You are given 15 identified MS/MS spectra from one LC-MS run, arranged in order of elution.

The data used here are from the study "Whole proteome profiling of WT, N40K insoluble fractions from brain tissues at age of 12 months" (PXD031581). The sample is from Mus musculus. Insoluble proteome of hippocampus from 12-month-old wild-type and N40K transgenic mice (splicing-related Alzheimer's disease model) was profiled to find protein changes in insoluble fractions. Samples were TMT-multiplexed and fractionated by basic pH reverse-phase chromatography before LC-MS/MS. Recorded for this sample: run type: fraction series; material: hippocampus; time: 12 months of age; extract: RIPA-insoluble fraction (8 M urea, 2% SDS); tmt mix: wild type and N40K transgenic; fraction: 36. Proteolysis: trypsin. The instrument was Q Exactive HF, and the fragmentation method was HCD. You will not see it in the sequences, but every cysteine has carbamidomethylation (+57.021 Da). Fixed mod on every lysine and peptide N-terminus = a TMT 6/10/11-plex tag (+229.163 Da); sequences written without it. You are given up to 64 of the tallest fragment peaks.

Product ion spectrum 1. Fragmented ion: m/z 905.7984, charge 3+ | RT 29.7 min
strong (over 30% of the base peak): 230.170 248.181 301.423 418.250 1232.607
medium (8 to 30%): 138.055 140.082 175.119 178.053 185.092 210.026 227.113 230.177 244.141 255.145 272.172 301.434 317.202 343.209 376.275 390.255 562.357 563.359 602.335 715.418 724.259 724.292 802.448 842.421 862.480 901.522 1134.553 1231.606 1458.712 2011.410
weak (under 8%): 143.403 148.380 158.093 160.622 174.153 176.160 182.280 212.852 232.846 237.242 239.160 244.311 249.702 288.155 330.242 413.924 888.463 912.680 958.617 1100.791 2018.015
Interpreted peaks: 175.119 y1; 272.172 y2; 343.209 y3; 1134.553 y10; 1231.606 y11; 317.202 b1; 418.250 b2; 602.335 b4; 715.418 b5; 802.448 b6; 901.522 b7; 158.093 y1-NH3; 255.145 y2-NH3; 390.255 a2; 288.155 internal-SLS; 230.170 tag ion; 1232.607 y11 isotope
First choice: STPSLSVHSDSRPPSSTYQQAPR with an M+1 precursor
Confidence: 0.99
Modified residues: only the fixed ones
Source protein: Actin-binding LIM protein 2 (Ablim2, Q8BL65)
Location: 397-419

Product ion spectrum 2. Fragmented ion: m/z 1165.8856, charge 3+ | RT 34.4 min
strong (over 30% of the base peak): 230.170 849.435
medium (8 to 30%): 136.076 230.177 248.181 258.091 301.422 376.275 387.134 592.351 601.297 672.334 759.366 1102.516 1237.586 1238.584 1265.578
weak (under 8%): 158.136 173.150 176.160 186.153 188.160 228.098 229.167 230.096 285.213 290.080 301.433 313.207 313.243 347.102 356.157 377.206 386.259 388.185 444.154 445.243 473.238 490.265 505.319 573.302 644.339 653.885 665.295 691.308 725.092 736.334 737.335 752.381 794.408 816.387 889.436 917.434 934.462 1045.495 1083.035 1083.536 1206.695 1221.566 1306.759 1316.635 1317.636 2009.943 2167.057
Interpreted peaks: 376.275 y1; 505.319 y2; 592.351 y3; 752.381 y4; 849.435 y5; 1206.695 y6; 1083.035 y15++; 377.206 b1; 665.295 b3; 736.334 b4; 473.238 b2-CH4SO; 601.297 b3-CH4SO; 672.334 b4-CH4SO; 759.366 b5-CH4SO; 816.387 b6-CH4SO; 917.434 b7-CH4SO; 1045.495 b8-CH4SO; 1102.516 b9-CH4SO; 1265.578 b10-CH4SO; 347.102 internal-CEG; 387.134 internal-PCE; 444.154 internal-PCEG; 136.076 imm Y; 230.170 tag ion; 737.335 b4 isotope; 1083.536 y15++ isotope
First choice: M(ox)CQASGTQGYPCEGTGEEVKPCSEK with an M+2 precursor
Confidence: 0.90
Modified residues: oxidation on M1
Source protein: Adhesion G protein-coupled receptor B2 (Adgrb2, Q8CGM1)
Location: 492-516

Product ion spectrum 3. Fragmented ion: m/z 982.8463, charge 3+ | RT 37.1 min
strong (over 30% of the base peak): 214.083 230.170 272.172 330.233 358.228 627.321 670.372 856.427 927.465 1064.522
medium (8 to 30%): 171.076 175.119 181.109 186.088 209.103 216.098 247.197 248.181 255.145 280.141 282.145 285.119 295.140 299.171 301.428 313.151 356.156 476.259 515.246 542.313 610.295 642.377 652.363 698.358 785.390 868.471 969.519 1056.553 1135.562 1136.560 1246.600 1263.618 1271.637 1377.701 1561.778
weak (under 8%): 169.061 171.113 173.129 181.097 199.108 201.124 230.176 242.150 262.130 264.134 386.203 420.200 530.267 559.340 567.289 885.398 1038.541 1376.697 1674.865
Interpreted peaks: 175.119 y1; 272.172 y2; 530.267 y5; 627.321 y6; 698.358 y7; 785.390 y8; 856.427 y9; 927.465 y10; 1064.522 y11; 1135.562 y12; 1263.618 y13; 1376.697 y14; 1561.778 y16; 1674.865 y17; 358.228 b1; 542.313 b3; 670.372 b4; 868.471 b6; 969.519 b7; 1056.553 b8; 1271.637 b10; 255.145 y2-NH3; 610.295 y6-NH3; 420.200 y9-NH3++; 1246.600 y13-NH3; 652.363 b4-H2O; 1038.541 b8-H2O; 330.233 a1; 642.377 a4; 171.113 internal-LG; 173.129 internal-SL-CO; 181.097 internal-PT-H2O; 181.109 internal-AH-CO; 186.088 internal-GQ; 199.108 internal-PT; 201.124 internal-SL; 209.103 internal-AH; 216.098 internal-SQ; 242.150 internal-QL; 280.141 internal-AHA; 295.140 internal-PSQ-H2O; 299.171 internal-LGQ; 313.151 internal-PSQ; 356.156 internal-PGSN; 386.203 internal-QSLG; 515.246 internal-PTTSQ; 230.170 tag ion; 1136.560 y12 isotope; 1377.701 y14 isotope
First choice: QPSQPTTSQSLGQLQAHAASAPGSNPR with an M+1 precursor
Confidence: 0.99
Modified residues: only the fixed ones

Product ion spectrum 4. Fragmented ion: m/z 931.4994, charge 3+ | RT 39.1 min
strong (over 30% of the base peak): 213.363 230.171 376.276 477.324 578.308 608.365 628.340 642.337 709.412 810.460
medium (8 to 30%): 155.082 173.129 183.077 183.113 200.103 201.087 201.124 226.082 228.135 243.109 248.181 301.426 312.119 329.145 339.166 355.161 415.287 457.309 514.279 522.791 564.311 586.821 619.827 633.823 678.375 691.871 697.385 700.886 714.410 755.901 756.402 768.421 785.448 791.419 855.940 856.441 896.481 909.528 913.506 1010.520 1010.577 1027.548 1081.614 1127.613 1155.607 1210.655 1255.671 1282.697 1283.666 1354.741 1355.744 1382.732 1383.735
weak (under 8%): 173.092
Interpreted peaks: 376.276 y1; 477.324 y2; 608.365 y3; 709.412 y4; 810.460 y5; 909.528 y6; 1010.577 y7; 1081.614 y8; 1210.655 y9; 457.309 b2; 714.410 b4; 785.448 b5; 913.506 b6; 1027.548 b7; 514.279 b7++; 1155.607 b8; 578.308 b8++; 1283.666 b9; 642.337 b9++; 1382.732 b10; 691.871 b10++; 755.901 b11++; 791.419 b12++; 855.940 b13++; 697.385 b4-NH3; 768.421 b5-NH3; 896.481 b6-NH3; 1010.520 b7-NH3; 633.823 b9-NH3++; 1127.613 a8; 1255.671 a9; 1354.741 a10; 155.082 internal-AT-H2O; 173.092 internal-AT; 173.129 internal-TV-CO; 183.077 internal-EA-H2O; 183.113 internal-TV-H2O; 200.103 internal-AQ; 201.087 internal-EA; 201.124 internal-TV; 228.135 internal-QV; 243.109 internal-QN; 329.145 internal-QEA; 230.171 tag ion; 756.402 b11++ isotope; 856.441 b13++ isotope; 1355.744 a10 isotope; 1383.735 b10 isotope
First choice: ARQEAQNQQVQAEATVTTMTK with an M+1 precursor
Confidence: 0.99
Modified residues: only the fixed ones
Source protein: Ciliary rootlet coiled-coil protein 2 (Crocc2, F6XLV1)
Location: 992-1012

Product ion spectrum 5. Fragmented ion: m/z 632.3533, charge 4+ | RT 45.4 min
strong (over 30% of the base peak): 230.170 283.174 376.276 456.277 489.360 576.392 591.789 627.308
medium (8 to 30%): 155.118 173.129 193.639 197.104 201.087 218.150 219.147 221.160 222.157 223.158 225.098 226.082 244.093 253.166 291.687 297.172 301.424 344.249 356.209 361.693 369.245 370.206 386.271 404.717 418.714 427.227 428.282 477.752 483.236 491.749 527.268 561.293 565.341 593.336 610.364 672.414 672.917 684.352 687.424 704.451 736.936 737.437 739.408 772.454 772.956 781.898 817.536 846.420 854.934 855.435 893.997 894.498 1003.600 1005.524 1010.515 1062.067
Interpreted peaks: 376.276 y1; 489.360 y2; 576.392 y3; 704.451 y4; 817.536 y5; 1003.600 y7; 672.414 y10++; 736.936 y11++; 772.454 y12++; 893.997 y14++; 386.271 b1; 193.639 b1++; 610.364 b3; 739.408 b4; 370.206 b4++; 427.227 b5++; 491.749 b6++; 527.268 b7++; 591.789 b8++; 627.308 b9++; 854.934 b13++; 687.424 y4-NH3; 456.277 b2-NH3; 593.336 b3-NH3; 297.172 b3-NH3++; 361.693 b4-NH3++; 418.714 b5-NH3++; 483.236 b6-NH3++; 781.898 b12-NH3++; 846.420 b13-NH3++; 1010.515 b16-NH3++; 197.104 internal-SH-CO; 201.087 internal-EA; 225.098 internal-SH; 226.082 internal-EN-H2O; 244.093 internal-EN; 230.170 tag ion; 672.917 y10++ isotope; 737.437 y11++ isotope; 772.956 y12++ isotope; 855.435 b13++ isotope; 894.498 y14++ isotope
First choice: RSHENEAEALRGEIQSLK with an M+1 precursor
Confidence: 0.99
Modified residues: only the fixed ones
Source protein: Unconventional myosin-Va (Myo5a, Q99104)
Location: 1331-1348

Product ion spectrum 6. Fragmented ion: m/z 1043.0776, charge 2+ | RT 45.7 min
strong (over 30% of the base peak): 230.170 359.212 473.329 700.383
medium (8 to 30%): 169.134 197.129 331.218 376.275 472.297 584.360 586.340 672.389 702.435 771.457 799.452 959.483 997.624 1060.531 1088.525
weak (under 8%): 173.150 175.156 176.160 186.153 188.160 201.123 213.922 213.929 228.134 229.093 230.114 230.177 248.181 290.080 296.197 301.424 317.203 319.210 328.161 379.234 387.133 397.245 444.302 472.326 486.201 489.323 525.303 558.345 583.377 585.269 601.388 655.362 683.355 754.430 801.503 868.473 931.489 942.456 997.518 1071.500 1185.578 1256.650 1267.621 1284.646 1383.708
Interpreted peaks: 376.275 y1; 473.329 y2; 601.388 y3; 702.435 y4; 801.503 y5; 997.624 y7; 359.212 b1; 472.297 b2; 586.340 b3; 700.383 b4; 799.452 b5; 959.483 b6; 1088.525 b7; 1185.578 b8; 1284.646 b9; 1383.708 b10; 583.377 y3-H2O; 584.360 y3-NH3; 683.355 b4-NH3; 942.456 b6-NH3; 1071.500 b7-NH3; 1267.621 b9-NH3; 331.218 a1; 444.302 a2; 558.345 a3; 672.389 a4; 771.457 a5; 931.489 a6; 1060.531 a7; 1256.650 a9; 169.134 internal-PV-CO; 197.129 internal-PV; 201.123 internal-VT; 228.134 internal-LN; 229.093 internal-NN; 230.114 internal-TQ; 290.080 internal-CE; 296.197 internal-PVV; 328.161 internal-NNV; 387.133 internal-CEP; 397.245 internal-PVVT; 486.201 internal-VCEP; 525.303 internal-PVVTQ; 230.170 tag ion
First choice: ELNNVCEPVVTQPK
Confidence: 0.99
Modified residues: only the fixed ones
Error: +3.1 ppm
Source protein: Heat shock protein 105 kDa (Hsph1, Q61699)
Location: 792-805

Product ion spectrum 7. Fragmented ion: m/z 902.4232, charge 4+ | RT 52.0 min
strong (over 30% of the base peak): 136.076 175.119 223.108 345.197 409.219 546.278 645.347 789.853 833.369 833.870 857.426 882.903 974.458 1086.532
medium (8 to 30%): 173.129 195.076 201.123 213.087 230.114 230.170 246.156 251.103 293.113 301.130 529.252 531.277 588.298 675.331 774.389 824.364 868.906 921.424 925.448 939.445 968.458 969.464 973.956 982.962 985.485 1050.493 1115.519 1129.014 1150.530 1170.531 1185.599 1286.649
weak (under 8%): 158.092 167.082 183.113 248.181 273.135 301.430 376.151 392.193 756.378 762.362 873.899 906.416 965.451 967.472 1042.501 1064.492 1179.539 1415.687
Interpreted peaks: 175.119 y1; 246.156 y2; 409.219 y3; 546.278 y4; 645.347 y5; 774.389 y6; 921.424 y7; 1150.530 y9; 345.197 b1; 531.277 b2; 588.298 b3; 675.331 b4; 762.362 b5; 906.416 b7; 789.853 b13++; 833.369 b14++; 882.903 b15++; 939.445 b16++; 982.962 b17++; 1064.492 b18++; 1129.014 b19++; 1179.539 b20++; 158.092 y1-NH3; 392.193 y3-NH3; 529.252 y4-NH3; 756.378 y6-H2O; 857.426 y7-CH4SO; 985.485 y8-CH4SO; 1086.532 y9-CH4SO; 1185.599 y10-CH4SO; 1286.649 y11-CH4SO; 1415.687 y12-CH4SO; 824.364 b14-H2O++; 873.899 b15-H2O++; 973.956 b17-H2O++; 1170.531 b20-H2O++; 173.129 internal-LS-CO; 183.113 internal-LS-H2O; 201.123 internal-LS; 223.108 internal-SY-CO; 230.114 internal-TQ; 251.103 internal-SY; 273.135 internal-HY-CO; 293.113 internal-YE; 301.130 internal-HY; 376.151 internal-M(ox)EV; 136.076 imm Y; 230.170 tag ion; 833.870 b14++ isotope; 974.458 b17-H2O++ isotope
First choice: DWGSSSGSQGREDSVLSYETVTQM(ox)EVHYAR
Confidence: 0.99
Modified residues: oxidation on M24
Error: +2.9 ppm
Source protein: Disks large homolog 4 (Dlg4, Q62108)
Location: 506-535

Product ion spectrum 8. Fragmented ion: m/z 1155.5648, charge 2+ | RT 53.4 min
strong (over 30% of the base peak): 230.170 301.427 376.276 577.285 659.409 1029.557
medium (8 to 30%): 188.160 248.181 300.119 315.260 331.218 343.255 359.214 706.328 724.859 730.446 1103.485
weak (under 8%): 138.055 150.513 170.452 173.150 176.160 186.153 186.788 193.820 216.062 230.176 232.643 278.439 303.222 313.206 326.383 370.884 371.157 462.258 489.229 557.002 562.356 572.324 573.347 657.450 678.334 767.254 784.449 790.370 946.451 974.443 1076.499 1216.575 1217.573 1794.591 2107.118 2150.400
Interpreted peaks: 376.276 y1; 562.356 y2; 659.409 y3; 730.446 y4; 1029.557 y7; 331.218 b1; 462.258 b2; 577.285 b3; 706.328 b4; 974.443 b7-CH4SO; 1103.485 b8-CH4SO; 1216.575 b9-CH4SO; 303.222 a1; 678.334 a4; 300.119 internal-PSD; 371.157 internal-PSDA; 230.170 tag ion; 1217.573 b9-CH4SO isotope
First choice: TMDEM(ox)GQEIPSDAPWK with an M+1 precursor
Confidence: 0.98
Modified residues: oxidation on M5
Source protein: Amine oxidase [flavin-containing] B (Maob, Q8BW75)
Location: 121-136

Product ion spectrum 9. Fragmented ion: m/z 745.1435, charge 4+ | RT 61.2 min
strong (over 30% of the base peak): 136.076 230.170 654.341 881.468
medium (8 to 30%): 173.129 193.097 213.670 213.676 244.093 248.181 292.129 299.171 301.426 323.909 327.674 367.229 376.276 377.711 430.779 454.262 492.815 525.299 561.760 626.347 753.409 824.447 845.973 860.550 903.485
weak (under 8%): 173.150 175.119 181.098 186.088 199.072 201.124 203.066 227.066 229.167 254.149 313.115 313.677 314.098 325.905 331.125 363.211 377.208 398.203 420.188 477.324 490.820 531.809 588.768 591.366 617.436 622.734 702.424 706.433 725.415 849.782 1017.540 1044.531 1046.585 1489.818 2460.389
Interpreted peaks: 376.276 y1; 477.324 y2; 591.366 y3; 860.550 y5; 430.779 y5++; 531.809 y7++; 1489.818 y11; 367.229 b1; 454.262 b2; 525.299 b3; 654.341 b4; 327.674 b4++; 753.409 b5; 377.208 b5++; 824.447 b6; 881.468 b7; 1044.531 b8; 254.149 b3-H2O++; 626.347 a4; 725.415 a5; 173.129 internal-SI-CO; 186.088 internal-GQ; 201.124 internal-SI; 203.066 internal-DS; 244.093 internal-QD; 292.129 internal-YQ; 299.171 internal-IGQ; 313.115 internal-QDS-H2O; 331.125 internal-QDS; 420.188 internal-AGYQ; 136.076 imm Y; 230.170 tag ion; 377.711 b5++ isotope
First choice: HSAEVAGYQDSIGQLESDLRNTK with an M+1 precursor
Confidence: 0.98
Modified residues: only the fixed ones
Source protein: Alpha-internexin (Ina, P46660)
Location: 347-369

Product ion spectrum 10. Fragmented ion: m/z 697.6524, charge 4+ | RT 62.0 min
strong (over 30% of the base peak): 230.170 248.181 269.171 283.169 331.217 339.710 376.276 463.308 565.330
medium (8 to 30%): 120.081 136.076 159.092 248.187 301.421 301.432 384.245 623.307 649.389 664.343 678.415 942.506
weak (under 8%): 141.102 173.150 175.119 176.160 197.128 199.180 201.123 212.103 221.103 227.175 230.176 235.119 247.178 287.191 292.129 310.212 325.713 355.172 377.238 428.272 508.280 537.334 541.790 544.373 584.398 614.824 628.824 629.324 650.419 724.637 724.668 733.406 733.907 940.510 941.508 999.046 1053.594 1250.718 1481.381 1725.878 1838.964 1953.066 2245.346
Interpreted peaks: 376.276 y1; 463.308 y2; 649.389 y3; 940.510 y5; 1053.594 y6; 941.508 y14++; 331.217 b1; 428.272 b2; 565.330 b3; 283.169 b3++; 678.415 b4; 339.710 b4++; 537.334 a3; 650.419 a4; 197.128 internal-PV; 199.180 internal-LI-CO; 201.123 internal-LS; 227.175 internal-LI; 235.119 internal-PH; 292.129 internal-YQ; 310.212 internal-PVI; 136.076 imm Y; 159.092 imm W; 230.170 tag ion
First choice: TPHLILSSSSQRPVIYQWSK with an M+2 precursor
Confidence: 0.99
Modified residues: only the fixed ones
Source protein: Leucine-rich glioma-inactivated protein 1 (Lgi1, Q9JIA1)
Location: 396-415

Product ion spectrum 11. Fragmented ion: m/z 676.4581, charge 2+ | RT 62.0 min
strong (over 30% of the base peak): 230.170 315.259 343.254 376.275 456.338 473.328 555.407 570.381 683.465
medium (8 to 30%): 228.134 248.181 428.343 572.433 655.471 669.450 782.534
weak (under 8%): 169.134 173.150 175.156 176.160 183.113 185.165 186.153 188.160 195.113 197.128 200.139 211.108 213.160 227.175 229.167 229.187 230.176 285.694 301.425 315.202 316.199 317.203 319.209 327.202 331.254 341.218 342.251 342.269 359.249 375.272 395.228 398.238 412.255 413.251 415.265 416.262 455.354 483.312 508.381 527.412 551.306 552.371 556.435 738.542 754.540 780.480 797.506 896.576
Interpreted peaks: 376.275 y1; 473.328 y2; 570.381 y3; 669.450 y4; 797.506 y5; 896.576 y6; 343.254 b1; 456.338 b2; 555.407 b3; 683.465 b4; 782.534 b5; 359.249 y1-NH3; 552.371 y3-H2O; 780.480 y5-NH3; 315.259 a1; 428.343 a2; 527.412 a3; 655.471 a4; 754.540 a5; 169.134 internal-VP-CO; 185.165 internal-IV-CO; 195.113 internal-PP; 197.128 internal-VP; 200.139 internal-VQ-CO; 213.160 internal-IV; 228.134 internal-VQ; 327.202 internal-VQV; 341.218 internal-IVQ; 230.170 tag ion
First choice: LIVQVPPK
Confidence: 0.99
Modified residues: only the fixed ones
Error: +0.9 ppm
Source protein: Limbic system-associated membrane protein (Lsamp, Q8BLK3)
Location: 126-133

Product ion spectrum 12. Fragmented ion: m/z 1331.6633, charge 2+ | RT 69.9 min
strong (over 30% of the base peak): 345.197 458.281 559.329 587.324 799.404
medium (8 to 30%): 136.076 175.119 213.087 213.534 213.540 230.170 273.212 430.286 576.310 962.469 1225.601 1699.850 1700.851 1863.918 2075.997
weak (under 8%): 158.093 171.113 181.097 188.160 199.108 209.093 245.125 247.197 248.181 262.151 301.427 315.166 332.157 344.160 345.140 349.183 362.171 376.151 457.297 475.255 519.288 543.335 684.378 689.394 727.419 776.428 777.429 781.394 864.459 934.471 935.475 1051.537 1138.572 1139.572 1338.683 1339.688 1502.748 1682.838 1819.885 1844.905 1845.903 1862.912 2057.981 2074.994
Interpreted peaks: 175.119 y1; 262.151 y2; 349.183 y3; 519.288 y5; 576.310 y6; 689.394 y7; 776.428 y8; 1051.537 y11; 1138.572 y12; 1225.601 y13; 1338.683 y14; 1699.850 y17; 1862.912 y18; 2074.994 y20; 345.197 b1; 458.281 b2; 587.324 b3; 684.378 b4; 799.404 b5; 962.469 b6; 158.093 y1-NH3; 245.125 y2-NH3; 332.157 y3-NH3; 1682.838 y17-NH3; 1844.905 y18-H2O; 1845.903 y18-NH3; 2057.981 y20-NH3; 781.394 b5-H2O; 430.286 a2; 559.329 a3; 934.471 a6; 171.113 internal-IG; 181.097 internal-PT-H2O; 199.108 internal-PT; 213.087 internal-PD; 315.166 internal-SIGG; 344.160 internal-YPT-H2O; 362.171 internal-YPT; 376.151 internal-PDY; 475.255 internal-PTYL; 136.076 imm Y; 230.170 tag ion; 777.429 y8 isotope; 935.475 a6 isotope; 1139.572 y12 isotope; 1339.688 y14 isotope; 1700.851 y17 isotope; 1863.918 y18 isotope; 2075.997 y20 isotope
First choice: DLEPDYPTYLSSSTSSIGGISSR with an M+1 precursor
Confidence: 0.99
Modified residues: only the fixed ones
Source protein: Protein piccolo (Pclo, Q9QYX7)
Location: 4139-4161

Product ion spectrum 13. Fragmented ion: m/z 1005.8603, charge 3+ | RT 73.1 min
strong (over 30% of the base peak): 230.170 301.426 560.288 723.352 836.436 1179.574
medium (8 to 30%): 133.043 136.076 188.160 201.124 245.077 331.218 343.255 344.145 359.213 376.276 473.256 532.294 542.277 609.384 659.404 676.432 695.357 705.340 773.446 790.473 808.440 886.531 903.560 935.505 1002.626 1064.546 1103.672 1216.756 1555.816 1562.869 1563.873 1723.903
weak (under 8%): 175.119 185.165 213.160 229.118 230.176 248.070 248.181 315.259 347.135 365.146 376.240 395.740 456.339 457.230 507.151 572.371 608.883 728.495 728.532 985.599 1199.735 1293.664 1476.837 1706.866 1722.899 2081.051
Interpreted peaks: 376.276 y1; 676.432 y4; 790.473 y5; 395.740 y5++; 903.560 y6; 1002.626 y7; 1103.672 y8; 1216.756 y9; 608.883 y9++; 1562.869 y13; 1722.899 y14; 359.213 b1; 473.256 b2; 560.288 b3; 723.352 b4; 836.436 b5; 935.505 b6; 1064.546 b7; 1179.574 b8; 572.371 y3-NH3; 659.404 y4-NH3; 773.446 y5-NH3; 886.531 y6-NH3; 985.599 y7-NH3; 1199.735 y9-NH3; 542.277 b3-H2O; 705.340 b4-H2O; 331.218 a1; 532.294 a3; 695.357 a4; 808.440 a5; 185.165 internal-IV-CO; 201.124 internal-TV; 213.160 internal-IV; 229.118 internal-VE; 245.077 internal-ED; 248.070 internal-CS; 344.145 internal-VED; 347.135 internal-NSY-H2O; 365.146 internal-NSY; 457.230 internal-IVED; 133.043 imm C(cam); 136.076 imm Y; 230.170 tag ion; 609.384 y9++ isotope; 1563.873 y13 isotope; 1723.903 y14 isotope
First choice: ENSYIVEDICSGSDLTVINSGRK with an M+1 precursor
Confidence: 0.99
Modified residues: only the fixed ones
Source protein: Phospholipid phosphatase-related protein type 4 (Plppr4, Q7TME0)
Location: 225-247

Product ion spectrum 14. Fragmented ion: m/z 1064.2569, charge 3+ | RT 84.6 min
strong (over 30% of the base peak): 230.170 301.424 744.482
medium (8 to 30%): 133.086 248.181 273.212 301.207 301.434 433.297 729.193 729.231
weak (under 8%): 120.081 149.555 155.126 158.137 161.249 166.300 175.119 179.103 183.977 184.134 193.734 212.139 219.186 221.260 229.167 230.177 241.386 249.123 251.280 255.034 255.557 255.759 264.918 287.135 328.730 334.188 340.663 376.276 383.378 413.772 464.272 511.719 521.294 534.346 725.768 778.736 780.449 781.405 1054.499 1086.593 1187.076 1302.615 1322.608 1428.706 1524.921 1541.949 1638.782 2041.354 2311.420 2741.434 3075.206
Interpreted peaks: 376.276 y1; 433.297 y2; 534.346 y3; 744.482 y5; 301.207 b1; 464.272 b2; 521.294 b3; 1054.499 b10; 1302.615 b12; 273.212 a1; 334.188 internal-VHP; 120.081 imm F; 230.170 tag ion
First choice: AYGGSGSSSAFTSFLPPRPLVHPLTGK with an M+1 precursor
Confidence: 0.90
Modified residues: only the fixed ones
Source protein: SH3 and multiple ankyrin repeat domains protein 1 (Shank1, D3YZU1)
Location: 1323-1349

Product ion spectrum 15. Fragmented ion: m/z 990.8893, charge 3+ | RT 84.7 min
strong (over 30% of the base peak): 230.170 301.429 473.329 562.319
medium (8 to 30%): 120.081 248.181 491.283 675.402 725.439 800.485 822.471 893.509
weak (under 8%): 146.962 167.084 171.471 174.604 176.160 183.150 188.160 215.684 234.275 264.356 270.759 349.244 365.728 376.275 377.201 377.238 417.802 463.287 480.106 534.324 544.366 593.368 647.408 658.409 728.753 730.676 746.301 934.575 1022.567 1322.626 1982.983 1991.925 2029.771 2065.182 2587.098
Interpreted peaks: 376.275 y1; 473.329 y2; 544.366 y3; 658.409 y4; 800.485 y6; 377.238 b1; 491.283 b2; 562.319 b3; 675.402 b4; 822.471 b5; 893.509 b6; 349.244 a1; 463.287 a2; 534.324 a3; 647.408 a4; 120.081 imm F; 230.170 tag ion
First choice: FNALFAQGNYSEAAKVAANAPK with an M+1 precursor
Confidence: 0.90
Modified residues: only the fixed ones